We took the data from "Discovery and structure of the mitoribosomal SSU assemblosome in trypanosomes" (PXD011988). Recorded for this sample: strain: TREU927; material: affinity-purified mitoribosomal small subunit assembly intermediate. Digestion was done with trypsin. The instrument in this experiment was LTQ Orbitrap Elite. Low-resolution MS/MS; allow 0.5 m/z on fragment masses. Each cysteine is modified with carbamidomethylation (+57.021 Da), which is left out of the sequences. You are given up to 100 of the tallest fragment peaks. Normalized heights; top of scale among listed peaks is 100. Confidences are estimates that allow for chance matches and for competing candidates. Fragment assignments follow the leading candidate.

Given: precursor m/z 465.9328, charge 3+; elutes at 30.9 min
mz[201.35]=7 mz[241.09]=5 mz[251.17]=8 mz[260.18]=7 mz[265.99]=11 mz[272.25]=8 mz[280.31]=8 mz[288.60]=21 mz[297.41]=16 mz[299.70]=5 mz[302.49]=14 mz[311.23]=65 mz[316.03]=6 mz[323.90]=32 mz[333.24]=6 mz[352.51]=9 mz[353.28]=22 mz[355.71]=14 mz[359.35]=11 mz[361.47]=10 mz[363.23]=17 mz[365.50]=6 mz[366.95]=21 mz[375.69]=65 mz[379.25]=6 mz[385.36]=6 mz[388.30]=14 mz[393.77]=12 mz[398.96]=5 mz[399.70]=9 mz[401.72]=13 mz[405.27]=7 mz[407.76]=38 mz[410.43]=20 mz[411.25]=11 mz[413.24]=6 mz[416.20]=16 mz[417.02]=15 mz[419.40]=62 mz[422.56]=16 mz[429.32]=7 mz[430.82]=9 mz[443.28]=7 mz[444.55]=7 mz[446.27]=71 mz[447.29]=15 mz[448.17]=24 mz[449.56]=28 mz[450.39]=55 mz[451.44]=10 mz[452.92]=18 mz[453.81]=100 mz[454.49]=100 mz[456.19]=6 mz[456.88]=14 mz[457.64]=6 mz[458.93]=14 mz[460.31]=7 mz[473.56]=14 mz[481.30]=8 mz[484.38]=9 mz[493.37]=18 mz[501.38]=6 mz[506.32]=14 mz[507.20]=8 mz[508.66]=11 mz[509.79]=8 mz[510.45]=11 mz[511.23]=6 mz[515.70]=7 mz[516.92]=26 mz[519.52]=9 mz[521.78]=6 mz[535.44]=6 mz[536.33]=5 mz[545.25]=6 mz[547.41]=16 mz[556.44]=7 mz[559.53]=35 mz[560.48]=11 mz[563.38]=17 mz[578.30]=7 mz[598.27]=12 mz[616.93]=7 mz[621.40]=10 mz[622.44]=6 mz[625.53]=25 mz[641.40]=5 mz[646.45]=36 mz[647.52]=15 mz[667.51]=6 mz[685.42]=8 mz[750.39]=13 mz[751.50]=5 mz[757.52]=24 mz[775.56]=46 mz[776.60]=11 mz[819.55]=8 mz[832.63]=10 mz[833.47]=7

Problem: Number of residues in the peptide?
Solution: It contains 12 residues.

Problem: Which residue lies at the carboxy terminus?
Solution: It is lysine (K).

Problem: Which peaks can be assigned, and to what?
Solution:
260.18  y2 +LK
359.35  y3 +V
446.27  y4 +S
559.53  y5 +L
646.45  y6 +S
323.90  y6^2
775.56  y7 +E
388.30  y7^2
251.17  b2 +IH
493.37  b4 +EL
621.40  b5 +Q
311.23  b5^2
750.39  b6 +E
375.69  b6^2
419.40  b7^2 +S
519.52  b9^2 +LS
625.53  b11^2 +VL
429.32  y4-NH3
447.29  y4 isotope
560.48  y5 isotope
647.52  y6 isotope
751.50  b6 isotope
776.60  y7 isotope

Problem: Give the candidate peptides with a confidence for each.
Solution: IHELQESLSVLK
Posterior probability: 0.99